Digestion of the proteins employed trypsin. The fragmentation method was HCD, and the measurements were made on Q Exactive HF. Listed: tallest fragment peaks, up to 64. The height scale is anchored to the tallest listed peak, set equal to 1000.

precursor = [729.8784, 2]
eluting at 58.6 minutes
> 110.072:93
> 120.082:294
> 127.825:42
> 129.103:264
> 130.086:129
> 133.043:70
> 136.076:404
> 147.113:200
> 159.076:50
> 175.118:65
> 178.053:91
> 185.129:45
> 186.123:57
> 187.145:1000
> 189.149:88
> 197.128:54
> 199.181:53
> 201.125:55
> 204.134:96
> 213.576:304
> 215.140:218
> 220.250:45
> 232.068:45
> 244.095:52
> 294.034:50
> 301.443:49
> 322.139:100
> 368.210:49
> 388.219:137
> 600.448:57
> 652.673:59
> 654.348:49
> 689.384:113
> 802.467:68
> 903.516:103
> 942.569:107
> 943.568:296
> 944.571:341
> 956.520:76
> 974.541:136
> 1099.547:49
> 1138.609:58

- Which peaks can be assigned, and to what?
  147.113: y1
689.384: y6
802.467: y7
903.516: y8
159.076: b2
322.139: b3
129.103: y1-H2O
130.086: y1-NH3
136.076: imm(Y)

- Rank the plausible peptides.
  SAYYATISDLQVK (near certain, 99%)

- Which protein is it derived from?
  Keratin 92 (krt92, A0A8M1N5Q5), residues 127 to 139.

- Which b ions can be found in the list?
  b2 and b3.

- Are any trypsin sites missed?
  Zero.

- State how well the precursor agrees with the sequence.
  Calculated m/z: 729.8774; error: +1.4 ppm.